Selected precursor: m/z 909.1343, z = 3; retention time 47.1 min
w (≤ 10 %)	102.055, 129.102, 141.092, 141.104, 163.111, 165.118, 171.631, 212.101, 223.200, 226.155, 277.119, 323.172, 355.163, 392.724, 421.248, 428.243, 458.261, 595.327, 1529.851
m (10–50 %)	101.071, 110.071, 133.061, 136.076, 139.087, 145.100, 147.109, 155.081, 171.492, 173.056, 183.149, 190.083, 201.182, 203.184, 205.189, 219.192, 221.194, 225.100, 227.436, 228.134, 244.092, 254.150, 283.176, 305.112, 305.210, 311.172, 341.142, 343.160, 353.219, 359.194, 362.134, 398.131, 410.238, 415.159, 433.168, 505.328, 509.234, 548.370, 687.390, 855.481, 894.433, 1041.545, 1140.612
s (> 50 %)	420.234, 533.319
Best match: [iTRAQ8plex]-DIPGPAGEVSAQGPGVVSTAVVQDGN - good, 90%
Precursor mass error: -2.3 ppm
Matched intensity: 50%
Bond coverage: 10 of 25
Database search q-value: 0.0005
Observed mass: 2724.381 Da
Order not fixed by the main ion series: P3-G4, P5-A6, G7-E8, S10-V22
Fragment matches: [(101.07, "Q immonium"), (102.06, "E immonium"), (133.06, "y1"), (173.06, "y2-NH3"), (190.08, "y2"), (212.10, "internal GPG"), (254.15, "internal PGV"), (305.11, "y3"), (305.21, "tag ion"), (311.17, "internal GPGV"), (323.17, "internal PGPA"), (343.16, "internal VQD"), (353.22, "internal PGVV"), (415.16, "y4-H2O"), (420.23, "b1"), (433.17, "y4"), (505.33, "a2"), (509.23, "internal PGPAGE"), (533.32, "b2"), (687.39, "b4"), (855.48, "b6"), (1041.55, "b8"), (1140.61, "b9")]

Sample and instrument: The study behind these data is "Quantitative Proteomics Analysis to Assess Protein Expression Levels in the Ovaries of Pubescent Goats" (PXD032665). Source species: Capra hircus. Experimental condition: strain: Anhui white goat; material: ovary; itraq mix: prepubertal and pubertal ovaries. Enzyme used for proteolysis: trypsin. The measurements were made on Q Exactive HF.